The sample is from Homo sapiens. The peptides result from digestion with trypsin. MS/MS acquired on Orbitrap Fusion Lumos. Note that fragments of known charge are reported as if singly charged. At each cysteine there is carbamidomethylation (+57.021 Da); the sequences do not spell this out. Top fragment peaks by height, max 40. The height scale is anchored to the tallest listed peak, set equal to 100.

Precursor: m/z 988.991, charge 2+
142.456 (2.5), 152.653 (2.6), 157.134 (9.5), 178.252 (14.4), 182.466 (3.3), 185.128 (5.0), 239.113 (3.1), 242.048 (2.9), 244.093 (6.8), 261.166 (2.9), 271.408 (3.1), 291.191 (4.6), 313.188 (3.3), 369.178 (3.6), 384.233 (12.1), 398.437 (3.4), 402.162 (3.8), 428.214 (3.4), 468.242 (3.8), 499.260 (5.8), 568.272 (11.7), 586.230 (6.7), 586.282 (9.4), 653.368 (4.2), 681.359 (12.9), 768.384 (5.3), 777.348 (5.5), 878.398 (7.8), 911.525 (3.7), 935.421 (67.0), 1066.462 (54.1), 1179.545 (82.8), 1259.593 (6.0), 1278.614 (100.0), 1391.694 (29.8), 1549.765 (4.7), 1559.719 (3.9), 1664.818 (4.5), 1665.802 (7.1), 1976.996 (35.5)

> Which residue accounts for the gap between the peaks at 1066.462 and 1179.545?
Between the peaks lies a gap of 113.083, matching leucine or isoleucine (L/I), for which the residue mass is 113.084.

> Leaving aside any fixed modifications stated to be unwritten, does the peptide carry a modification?
Yes, this peptide carries a heavy SILAC label on K19.

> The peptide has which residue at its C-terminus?
Lysine, written K.

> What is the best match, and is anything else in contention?
AIQDGTIVLMGTYDDGATK[+8.0142]
Match confidence: secure, 99%

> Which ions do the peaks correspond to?
y4 (384.233) | y5 (499.260) | y7 (777.348) | y8 (878.398) | y9 (935.421) | y10 (1066.462) | y11 (1179.545) | y12 (1278.614) | y13 (1391.694) | y15 (1549.765) | b2 (185.128) | b3 (313.188) | b4 (428.214) | b6 (586.282) | b9 (911.525) | b6-H2O (568.272) | b7-H2O (681.359) | a2 (157.134) | internal QD (244.093) | internal QDGT (402.162)

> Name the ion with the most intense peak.
The peak at m/z 1278.614 is assigned to y12, which represents the last 12 residues (VLMGTYDDGATK), charge 1+.

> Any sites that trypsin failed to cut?
Missed cleavages: none.